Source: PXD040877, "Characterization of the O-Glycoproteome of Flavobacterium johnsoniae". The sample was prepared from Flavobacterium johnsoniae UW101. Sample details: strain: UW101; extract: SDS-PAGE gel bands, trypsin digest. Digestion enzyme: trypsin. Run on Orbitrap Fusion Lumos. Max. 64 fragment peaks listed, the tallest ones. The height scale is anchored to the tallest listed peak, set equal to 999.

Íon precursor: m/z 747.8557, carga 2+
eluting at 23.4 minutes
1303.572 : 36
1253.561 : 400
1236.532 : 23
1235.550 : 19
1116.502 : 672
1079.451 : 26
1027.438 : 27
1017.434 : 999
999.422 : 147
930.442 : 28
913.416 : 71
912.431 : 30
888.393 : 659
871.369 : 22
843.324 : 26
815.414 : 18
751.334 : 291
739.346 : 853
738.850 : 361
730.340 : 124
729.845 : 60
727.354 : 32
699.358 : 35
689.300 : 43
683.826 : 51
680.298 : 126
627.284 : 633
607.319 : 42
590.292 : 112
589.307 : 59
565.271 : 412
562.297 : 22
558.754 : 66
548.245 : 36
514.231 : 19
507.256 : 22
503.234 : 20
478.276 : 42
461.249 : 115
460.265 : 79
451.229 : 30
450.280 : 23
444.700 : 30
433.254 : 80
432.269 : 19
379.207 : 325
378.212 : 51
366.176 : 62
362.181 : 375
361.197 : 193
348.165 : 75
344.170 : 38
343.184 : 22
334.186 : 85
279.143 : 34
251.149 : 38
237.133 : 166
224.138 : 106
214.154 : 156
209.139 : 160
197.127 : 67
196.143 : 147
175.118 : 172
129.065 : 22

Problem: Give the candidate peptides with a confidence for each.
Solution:
  QIHVEHADNFER | very high, 99%

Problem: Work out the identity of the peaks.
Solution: 175.118: y1, 209.139: int(HV-28), 214.154: a2, 224.138: b2-18, 237.133: int(HV), 251.149: int(IH), 348.165: int(HVE-18), 361.197: b3-18, 362.181: b3-17, 366.176: int(HVE), 379.207: b3, 444.700: y7^2+, 450.280: a4, 451.229: y3, 460.265: b4-18, 461.249: b4-17, 478.276: b4, 503.234: int(HVEH), 514.231: b9-17^2+, 548.245: y4-17, 558.754: y9^2+, 565.271: y4, 589.307: b5-18, 590.292: b5-17, 607.319: b5, 627.284: y10^2+, 680.298: y5, 683.826: y11^2+, 727.354: b6-17, 738.850: precursor-18^2+, 739.346: precursor-17^2+, 751.334: y6, 815.414: b7, 871.369: y7-17, 888.393: y7, 912.431: b8-18, 913.416: b8-17, 930.442: b8, 999.422: y8-18, 1017.434: y8, 1116.502: y9, 1235.550: y10-18, 1236.532: y10-17, 1253.561: y10, 1303.572: b11-17

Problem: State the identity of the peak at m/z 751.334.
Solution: It is y6 at m/z 751.334: the last 6 residues (ADNFER), charge 1+.

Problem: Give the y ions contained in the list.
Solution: y1, y3, y4, y5, y6, y7, y8, y9, y10 and y11.